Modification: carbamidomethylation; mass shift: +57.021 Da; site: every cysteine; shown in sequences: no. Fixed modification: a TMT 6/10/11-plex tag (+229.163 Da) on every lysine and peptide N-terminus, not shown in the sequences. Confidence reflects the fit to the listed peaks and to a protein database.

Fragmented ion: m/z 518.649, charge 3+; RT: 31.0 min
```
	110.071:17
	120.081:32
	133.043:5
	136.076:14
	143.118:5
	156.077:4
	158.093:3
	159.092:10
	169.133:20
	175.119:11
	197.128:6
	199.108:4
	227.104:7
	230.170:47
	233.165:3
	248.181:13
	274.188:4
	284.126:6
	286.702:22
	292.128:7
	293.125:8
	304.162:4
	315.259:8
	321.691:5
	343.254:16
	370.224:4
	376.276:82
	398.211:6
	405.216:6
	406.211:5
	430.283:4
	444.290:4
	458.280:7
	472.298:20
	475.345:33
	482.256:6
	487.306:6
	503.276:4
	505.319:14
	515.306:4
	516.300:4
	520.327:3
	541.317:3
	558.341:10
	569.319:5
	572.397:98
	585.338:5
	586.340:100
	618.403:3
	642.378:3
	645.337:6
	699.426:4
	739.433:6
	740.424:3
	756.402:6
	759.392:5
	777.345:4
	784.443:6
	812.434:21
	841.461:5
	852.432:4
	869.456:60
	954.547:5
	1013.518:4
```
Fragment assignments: 169.133 PV-CO internal, 197.128 PV internal, 199.108 PE-CO internal, 227.104 PE internal, 230.170 intact tag, 284.126 PEG internal, 286.702 y3^2+, 315.259 a1, 343.254 b1, 376.276 y1, 472.298 b2, 475.345 y2, 558.341 a3, 569.319 b3-NH3, 572.397 y3, 586.340 b3, 784.443 a5, 812.434 b5, 841.461 a6, 852.432 b6-NH3, 869.456 b6
Putative IDs:
* IENPEGIPVK (99%)
Mods: only the fixed ones | Intensity explained: 67% | Source protein: Complement C3 (C3, P01024) | Location: 167-176 | Protein's organism: Homo sapiens

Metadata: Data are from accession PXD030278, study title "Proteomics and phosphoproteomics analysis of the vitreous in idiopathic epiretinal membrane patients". Species sampled: Homo sapiens. Experimental condition: material: vitreous humor. Proteolysis: trypsin. For these measurements the instrument was Orbitrap Exploris 480 and fragmentation was done by HCD.